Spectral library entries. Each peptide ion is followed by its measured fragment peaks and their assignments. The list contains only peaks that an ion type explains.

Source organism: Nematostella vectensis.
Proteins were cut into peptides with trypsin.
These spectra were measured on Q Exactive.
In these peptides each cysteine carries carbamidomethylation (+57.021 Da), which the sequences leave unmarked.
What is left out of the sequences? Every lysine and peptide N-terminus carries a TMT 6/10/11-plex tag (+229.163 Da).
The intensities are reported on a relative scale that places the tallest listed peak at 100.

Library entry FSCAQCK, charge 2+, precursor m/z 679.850
101.071 2 imm Q
120.081 2 imm F
230.169 100 whole tag
349.242 11 a(1)
376.274 20 y(1)
377.237 18 b(1)
436.276 3 a(2)
446.260 2 b(2)-H2O
464.269 8 b(2)
536.305 14 y(2)
596.304 4 a(3)
624.298 8 b(3)
647.340 3 y(3)-NH3
664.361 6 y(3)
667.342 3 a(4)
695.336 5 b(4)
735.398 6 y(4)
795.401 3 a(5)
823.394 7 b(5)
895.428 3 y(5)
982.460 10 y(6)
Certainty: secure

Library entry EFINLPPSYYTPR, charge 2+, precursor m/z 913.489
112.087 7 imm R-NH3
120.080 9 imm F
136.075 21 imm Y
157.108 3 y(1)-H2O
158.092 6 y(1)-NH3
175.118 17 y(1)
185.092 2 internal PS
195.112 2 internal PP
200.139 2 internal IN-CO
228.134 2 internal IN
230.169 92 whole tag
255.144 29 y(2)-NH3
264.133 6 internal PPS-H2O
272.171 27 y(2)
282.144 9 internal PPS
331.216 36 a(1)
348.155 2 internal PSY
356.192 4 y(3)-NH3
359.211 89 b(1)
373.218 5 y(3)
375.202 3 internal FIN
445.207 6 internal PPSY
478.285 21 a(2)
506.280 69 b(2)
536.282 4 y(4)
591.368 14 a(3)
608.268 6 internal PPSYY
619.363 31 b(3)
699.345 4 y(5)
705.412 10 a(4)
709.317 9 internal PPSYYT
733.405 100 b(4)
818.494 20 a(5)
846.489 62 b(5)
883.423 8 y(7)
962.469 4 y(8)-H2O
963.456 14 y(8)-NH3
980.479 71 y(8)
1093.563 10 y(9)
1190.583 3 y(10)-NH3
1207.607 17 y(10)
1320.693 7 y(11)
1467.755 7 y(12)
Certainty: secure

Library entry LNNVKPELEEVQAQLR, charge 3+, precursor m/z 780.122
101.071 13 imm Q
102.055 6 imm E
112.087 7 imm R-NH3
158.092 8 y(1)-NH3
175.118 52 y(1)
200.102 5 internal QA
227.102 4 internal PE
228.133 3 internal VQ
229.093 2 internal NN
230.169 100 whole tag
271.175 8 y(2)-NH3
288.202 6 y(2)
315.258 18 a(1)
328.160 4 internal NNV
343.253 23 b(1)
416.260 3 y(3)
429.301 3 a(2)
457.296 11 b(2)
469.229 3 internal PELE
487.297 8 y(4)
543.343 4 a(3)
571.337 18 b(3)
598.270 3 internal PELEE
615.354 7 y(5)
642.410 9 a(4)
670.403 16 b(4)
714.423 14 y(6)
774.115 7 prec-H2O^3
843.468 15 y(7)
972.509 11 y(8)
999.667 24 a(5)
1027.662 91 b(5)
1085.591 17 y(9)
1214.629 3 y(10)
1225.763 6 a(7)
1253.755 32 b(7)
1311.684 70 y(11)
1366.837 10 b(8)
1495.883 17 b(9)
1596.932 6 a(10)
1624.924 37 b(10)
1668.938 15 y(12)
1696.004 5 a(11)
1723.994 17 b(11)
1768.010 5 y(13)
1824.057 3 a(12)
1852.050 17 b(12)
1882.052 3 y(14)
1923.089 8 b(13)
1979.075 4 y(15)-NH3
1996.098 15 y(15)
2051.133 3 b(14)
Certainty: secure

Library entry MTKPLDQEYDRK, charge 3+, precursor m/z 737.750
112.087 2 imm R-NH3
136.075 2 imm Y
230.169 84 whole tag
333.214 6 a(1)
361.208 12 b(1)
376.274 19 y(1)
459.311 2 internal TK
462.256 6 b(2)
532.374 78 y(2)
583.280 2 y(7)-NH3^2
630.372 2 y(3)-NH3
683.423 2 internal KPLD
731.742 17 prec-H2O^3
791.518 8 a(3)
793.439 3 y(4)-NH3
810.463 19 y(4)
819.512 22 b(3)
939.503 5 y(5)
1001.649 4 a(5)
1029.644 3 b(5)
1049.552 12 y(6)-H2O
1050.537 6 y(6)-NH3
1067.562 100 y(6)
1144.674 69 b(6)
1182.589 6 y(7)
1272.732 5 b(7)
1375.690 3 y(9)-NH3
1392.724 23 y(9)
1401.774 7 b(8)
1679.859 19 b(10)
1749.978 10 y(10)
1834.003 2 y(11)-NH3
1835.958 6 b(11)
1851.027 14 y(11)
Certainty: secure

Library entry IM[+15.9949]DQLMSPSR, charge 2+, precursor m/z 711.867
104.053 9 imm M
112.087 14 imm R-NH3
158.092 8 y(1)-NH3
175.118 45 y(1)
230.169 96 whole tag
245.124 11 y(2)-NH3
315.258 100 a(1)
342.176 35 y(3)-NH3
343.253 42 b(1)
359.202 15 y(3)
426.289 6 b(2)-CH4SO
429.208 16 y(4)-NH3
446.234 13 y(4)
541.317 50 b(3)-CH4SO
577.275 9 y(5)
605.314 10 b(3)
669.374 19 b(4)-CH4SO
690.359 7 y(6)
702.860 6 prec-H2O^2
733.373 11 b(4)
782.458 25 b(5)-CH4SO
801.385 6 y(7)-NH3
818.415 72 y(7)
846.453 10 b(5)
913.500 23 b(6)-CH4SO
933.441 11 y(8)
1000.528 20 b(7)-CH4SO
1016.478 50 y(9)-CH4SO
Certainty: secure